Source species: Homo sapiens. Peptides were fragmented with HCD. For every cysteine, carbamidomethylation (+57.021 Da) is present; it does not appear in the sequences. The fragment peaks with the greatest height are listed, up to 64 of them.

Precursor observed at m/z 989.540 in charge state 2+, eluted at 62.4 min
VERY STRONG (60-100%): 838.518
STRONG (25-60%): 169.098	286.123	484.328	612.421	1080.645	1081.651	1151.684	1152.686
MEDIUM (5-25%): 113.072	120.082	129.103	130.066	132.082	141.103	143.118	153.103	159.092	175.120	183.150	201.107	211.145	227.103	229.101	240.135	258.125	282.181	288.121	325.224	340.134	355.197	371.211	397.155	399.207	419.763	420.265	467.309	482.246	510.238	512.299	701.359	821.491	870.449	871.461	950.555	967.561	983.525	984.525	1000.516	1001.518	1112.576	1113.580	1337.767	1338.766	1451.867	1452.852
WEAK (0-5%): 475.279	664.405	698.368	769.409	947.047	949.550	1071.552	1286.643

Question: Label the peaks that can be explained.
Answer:
175.12	y1
484.33	y4
612.42	y5
838.52	y7
967.56	y8
1080.65	y9
1151.68	y10
1337.77	y11
227.10	b2
821.49	y7-NH3
949.55	y8-H2O
475.28	y8-H2O 2+
340.13	b3-H2O
397.16	b4-H2O
510.24	b5-H2O
286.12	int. PMG
355.20	int. PEK
371.21	int. LWA
399.21	int. PMGL
664.41	int. PEKPLV
698.37	int. PMGLLW
159.09	immonium W
1081.65	y9 iso1
1152.69	y10 iso1
1338.77	y11 iso1

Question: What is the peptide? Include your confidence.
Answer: EPMGLLWALEPEKPLVR (highly likely, 90%)

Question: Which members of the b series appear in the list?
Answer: b2.

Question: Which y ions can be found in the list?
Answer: y1, y4, y5, y7, y8, y9, y10 and y11.

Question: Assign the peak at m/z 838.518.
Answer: The ion observed at m/z 838.518 is y7. It represents the last 7 residues (PEKPLVR), charge 1+.

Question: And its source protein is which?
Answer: Acyl-coenzyme A thioesterase 1 (ACOT1, Q86TX2), residues 76 to 92; number of other genes with the same peptide: 1.